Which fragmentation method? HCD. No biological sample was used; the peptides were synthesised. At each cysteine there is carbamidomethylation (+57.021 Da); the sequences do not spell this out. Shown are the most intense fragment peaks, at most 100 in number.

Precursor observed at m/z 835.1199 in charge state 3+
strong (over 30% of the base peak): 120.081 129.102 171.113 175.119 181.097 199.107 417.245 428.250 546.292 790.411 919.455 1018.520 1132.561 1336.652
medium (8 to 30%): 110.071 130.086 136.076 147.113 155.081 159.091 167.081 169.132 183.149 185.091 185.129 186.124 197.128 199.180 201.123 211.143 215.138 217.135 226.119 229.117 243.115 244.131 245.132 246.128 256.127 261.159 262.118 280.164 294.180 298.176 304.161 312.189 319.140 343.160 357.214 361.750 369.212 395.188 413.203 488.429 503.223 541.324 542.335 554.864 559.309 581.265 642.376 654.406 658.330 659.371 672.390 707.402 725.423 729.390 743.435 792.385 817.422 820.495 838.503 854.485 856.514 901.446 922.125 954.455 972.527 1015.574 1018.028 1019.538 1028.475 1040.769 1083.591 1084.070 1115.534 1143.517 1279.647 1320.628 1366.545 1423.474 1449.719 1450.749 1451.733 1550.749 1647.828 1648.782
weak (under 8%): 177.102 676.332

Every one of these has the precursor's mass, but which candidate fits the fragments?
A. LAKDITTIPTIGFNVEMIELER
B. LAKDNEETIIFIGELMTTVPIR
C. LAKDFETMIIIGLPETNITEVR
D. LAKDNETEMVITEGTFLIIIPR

A fits best. Matched b and y ions by option: 19 for A, 3 for B, 3 for C and 3 for D.

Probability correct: 0.99
Peak labels: 175.119 [y1], 304.161 [y2], 417.245 [y3], 546.292 [y4], 659.371 [y5], 790.411 [y6], 919.455 [y7], 1018.520 [y8], 1132.561 [y9], 1279.647 [y10], 1336.652 [y11], 1449.719 [y12], 1647.828 [y14], 185.129 [b2], 428.250 [b4], 541.324 [b5], 642.376 [b6], 743.435 [b7], 856.514 [b8], 901.446 [y7-H2O], 1115.534 [y9-NH3], 725.423 [b7-H2O], 838.503 [b8-H2O], 171.113 [int IG], 181.097 [int PT-H2O], 183.149 [int IP-CO], 197.128 [int IT-H2O], 199.107 [int PT], 201.123 [int DI-CO], 211.143 [int IP], 215.138 [int IT], 217.135 [int MI-CO], 229.117 [int DI], 245.132 [int MI], 262.118 [int FN], 294.180 [int TIP-H2O], 312.189 [int TIP], 319.140 [int GFN], 343.160 [int NVE], 357.214 [int KDI], 369.212 [int PTIG], 120.081 [immonium F]